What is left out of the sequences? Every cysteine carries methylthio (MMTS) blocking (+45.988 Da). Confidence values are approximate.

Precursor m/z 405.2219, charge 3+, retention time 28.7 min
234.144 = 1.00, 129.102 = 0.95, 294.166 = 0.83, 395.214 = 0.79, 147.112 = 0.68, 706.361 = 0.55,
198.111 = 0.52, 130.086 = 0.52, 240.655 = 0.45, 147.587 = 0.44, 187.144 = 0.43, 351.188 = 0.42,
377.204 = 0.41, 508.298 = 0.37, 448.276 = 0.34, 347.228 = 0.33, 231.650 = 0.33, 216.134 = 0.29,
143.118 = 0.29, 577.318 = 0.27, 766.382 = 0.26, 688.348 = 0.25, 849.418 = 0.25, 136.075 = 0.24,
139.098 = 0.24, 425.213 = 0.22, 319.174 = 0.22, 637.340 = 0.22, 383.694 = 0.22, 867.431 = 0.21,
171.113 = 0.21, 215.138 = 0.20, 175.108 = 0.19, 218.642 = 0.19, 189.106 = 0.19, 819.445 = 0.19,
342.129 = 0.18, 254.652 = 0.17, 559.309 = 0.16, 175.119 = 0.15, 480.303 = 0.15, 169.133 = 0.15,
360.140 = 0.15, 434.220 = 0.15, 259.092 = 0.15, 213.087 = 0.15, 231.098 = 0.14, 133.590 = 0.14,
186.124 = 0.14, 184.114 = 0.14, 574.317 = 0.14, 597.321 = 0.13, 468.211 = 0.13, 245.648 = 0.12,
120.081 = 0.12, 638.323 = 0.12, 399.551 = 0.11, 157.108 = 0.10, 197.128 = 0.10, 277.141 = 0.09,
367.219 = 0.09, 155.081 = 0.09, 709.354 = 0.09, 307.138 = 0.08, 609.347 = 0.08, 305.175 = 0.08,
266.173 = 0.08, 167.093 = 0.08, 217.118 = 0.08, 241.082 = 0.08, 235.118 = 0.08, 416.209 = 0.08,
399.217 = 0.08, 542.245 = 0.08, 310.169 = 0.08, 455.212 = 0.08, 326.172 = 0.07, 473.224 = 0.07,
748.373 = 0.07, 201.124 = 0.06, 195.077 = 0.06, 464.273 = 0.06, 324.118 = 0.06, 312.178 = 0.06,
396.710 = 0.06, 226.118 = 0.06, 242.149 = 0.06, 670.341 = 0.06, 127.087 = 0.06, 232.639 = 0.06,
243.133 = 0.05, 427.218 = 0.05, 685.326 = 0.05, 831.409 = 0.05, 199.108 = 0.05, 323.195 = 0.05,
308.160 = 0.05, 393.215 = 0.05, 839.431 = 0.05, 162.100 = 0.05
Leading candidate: RHTLEETLSK (almost certain)
Theoretical neutral mass: 1212.6463 Da | From protein: Uncharacterized protein (AXG93_163s1270, A0A176VCA7) | Location: 1153-1162 | Protein's organism: Marchantia polymorpha | Measured neutral mass: 1212.644 Da | Stretches of unproven order: R1-H2
Assigned peaks: y1 147.112, y2 234.144, y3 347.228, y4 448.276, y5 577.318, y6 706.361, y7 819.445, b2 294.166, b2++ 147.587, b3 395.214, b3++ 198.111, b4 508.298, b4++ 254.652, b5 637.340, b5++ 319.174, b6 766.382, b6++ 383.694, b7 867.431, b7++ 434.220, y1-H2O 129.102, y1-NH3 130.086, y2-H2O 216.134, y2-NH3 217.118, y5-H2O 559.309, y6-H2O 688.348, b2-NH3 277.141, b3-H2O 377.204, b3-H2O++ 189.106, b4-H2O++ 245.648, b5-H2O++ 310.169, b6-H2O 748.373, b7-H2O 849.418, b7-H2O++ 425.213, a2 266.173, a3 367.219, a4 480.303, a5 609.347, a7 839.431, precursor-H2O+++ 399.217, int(TL-CO) 187.144, int(TL-H2O) 197.128, int(LS) 201.124, int(ET-H2O) 213.087, int(TL) 215.138, int(ET) 231.098, int(EE-H2O) 241.082, int(LE) 243.133, int(EE) 259.092, int(EET-H2O) 342.129, int(EET) 360.140, int(TLEE) 473.224, precursor-H2O+++ 13C 399.551

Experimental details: Origin (species): Marchantia polymorpha. Proteins were proteolysed with trypsin. Spectra were recorded on Orbitrap Exploris 480 using HCD fragmentation.